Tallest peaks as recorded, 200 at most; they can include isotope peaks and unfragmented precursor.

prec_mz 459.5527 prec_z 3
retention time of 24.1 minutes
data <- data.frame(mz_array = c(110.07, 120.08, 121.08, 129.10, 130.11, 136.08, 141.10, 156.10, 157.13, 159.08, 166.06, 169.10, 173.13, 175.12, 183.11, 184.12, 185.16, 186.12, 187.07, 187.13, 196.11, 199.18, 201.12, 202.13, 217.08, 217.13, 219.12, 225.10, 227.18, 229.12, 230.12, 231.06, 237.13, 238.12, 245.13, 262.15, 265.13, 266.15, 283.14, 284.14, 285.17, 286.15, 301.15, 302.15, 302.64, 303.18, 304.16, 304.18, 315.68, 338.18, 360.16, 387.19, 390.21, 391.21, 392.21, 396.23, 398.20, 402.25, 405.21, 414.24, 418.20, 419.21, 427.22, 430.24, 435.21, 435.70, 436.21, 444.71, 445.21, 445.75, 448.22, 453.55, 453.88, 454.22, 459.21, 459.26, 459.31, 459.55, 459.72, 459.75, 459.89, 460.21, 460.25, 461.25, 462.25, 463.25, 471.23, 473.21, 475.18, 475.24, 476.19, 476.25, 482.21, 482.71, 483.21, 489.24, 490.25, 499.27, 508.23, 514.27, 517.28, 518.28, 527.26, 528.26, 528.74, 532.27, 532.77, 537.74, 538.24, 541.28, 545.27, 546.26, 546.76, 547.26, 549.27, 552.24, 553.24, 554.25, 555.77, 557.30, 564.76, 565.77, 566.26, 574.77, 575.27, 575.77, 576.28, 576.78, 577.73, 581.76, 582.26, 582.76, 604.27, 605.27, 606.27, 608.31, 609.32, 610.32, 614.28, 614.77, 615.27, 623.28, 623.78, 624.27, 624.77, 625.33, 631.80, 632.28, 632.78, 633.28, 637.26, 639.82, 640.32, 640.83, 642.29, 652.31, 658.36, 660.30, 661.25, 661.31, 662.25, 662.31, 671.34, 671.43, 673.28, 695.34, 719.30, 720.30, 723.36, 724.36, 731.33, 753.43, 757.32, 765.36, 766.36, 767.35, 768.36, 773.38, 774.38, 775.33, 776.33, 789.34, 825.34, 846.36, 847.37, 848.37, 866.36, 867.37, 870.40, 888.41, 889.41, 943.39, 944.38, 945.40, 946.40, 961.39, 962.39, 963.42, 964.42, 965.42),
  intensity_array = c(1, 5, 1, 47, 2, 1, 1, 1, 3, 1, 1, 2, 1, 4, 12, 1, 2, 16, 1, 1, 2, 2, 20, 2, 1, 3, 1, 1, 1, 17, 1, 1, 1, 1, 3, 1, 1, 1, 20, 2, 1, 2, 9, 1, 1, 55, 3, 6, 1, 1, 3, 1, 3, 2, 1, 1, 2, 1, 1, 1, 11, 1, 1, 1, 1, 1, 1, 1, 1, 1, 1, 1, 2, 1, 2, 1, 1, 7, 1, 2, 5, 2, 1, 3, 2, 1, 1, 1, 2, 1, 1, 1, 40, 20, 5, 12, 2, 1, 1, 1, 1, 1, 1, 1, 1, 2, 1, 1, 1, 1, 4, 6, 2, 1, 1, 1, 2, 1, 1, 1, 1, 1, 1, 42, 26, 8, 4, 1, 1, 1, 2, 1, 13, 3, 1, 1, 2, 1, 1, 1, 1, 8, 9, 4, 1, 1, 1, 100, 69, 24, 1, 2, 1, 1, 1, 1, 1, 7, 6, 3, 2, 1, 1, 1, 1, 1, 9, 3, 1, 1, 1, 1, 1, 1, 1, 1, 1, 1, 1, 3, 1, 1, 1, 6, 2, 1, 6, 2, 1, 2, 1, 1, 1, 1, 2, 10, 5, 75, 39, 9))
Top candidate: LDGKPFDDADQR
Match probability: 99%
Also possible: none close
Elemental formula: C58H89N17O22
Mass error: -0.4 ppm
Bonds covered: 11 of 11
Measured neutral mass: 1375.636 Da
What each peak is:
120.08 imm. F
121.08 imm. F isotope
159.08 internal-DA-CO
175.12 y1
186.12 internal-GK
187.07 internal-DA
187.13 internal-GK isotope
201.12 a2
202.13 a2 isotope
229.12 b2
230.12 b2 isotope
231.06 internal-DD
245.13 y4++
285.17 y2-H2O
286.15 y2-NH3
301.15 internal-DGK
302.15 internal-DGK isotope
302.64 y5++
303.18 y2
304.18 y2 isotope
360.16 y6++
387.19 b7++
396.23 b4-H2O
398.20 internal-DGKP
414.24 b4
418.20 y3
419.21 y3 isotope
430.24 internal-GKPF
435.70 b8-H2O++
436.21 b8-H2O++ isotope
444.71 b8++
445.21 b8++ isotope
453.55 prec-H2O+++
453.88 prec-NH3+++
454.22 prec-NH3+++ isotope
459.55 prec+++
459.89 prec+++ isotope
473.21 y8-H2O++
475.18 internal-PFDD
476.19 internal-PFDD isotope
482.21 y8++
482.71 y8++ isotope
483.21 y8++ 2nd isotope
489.24 y4
490.25 y4 isotope
528.74 b10-H2O++
537.74 b10++
538.24 b10++ isotope
546.26 y9++
546.76 y9++ isotope
547.26 y9++ 2nd isotope
565.77 y10-H2O++
566.26 y10-NH3++
574.77 y10++
575.27 y10++ isotope
575.77 y10++ 2nd isotope
604.27 y5
605.27 y5 isotope
606.27 y5 2nd isotope
623.28 y11-H2O++
623.78 y11-NH3++
624.27 y11-NH3++ isotope
624.77 y11-NH3++ 2nd isotope
632.28 y11++
632.78 y11++ isotope
633.28 y11++ 2nd isotope
658.36 b6
661.25 internal-PFDDAD
662.25 internal-PFDDAD isotope
719.30 y6
720.30 y6 isotope
773.38 b7
774.38 b7 isotope
866.36 y7
867.37 y7 isotope
870.40 b8-H2O
888.41 b8
889.41 b8 isotope
945.40 y8-H2O
946.40 y8-NH3
963.42 y8
964.42 y8 isotope
965.42 y8 2nd isotope

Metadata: Experimental condition: run type: standard. Method used for fragmentation: HCD. The peptides are synthetic standards.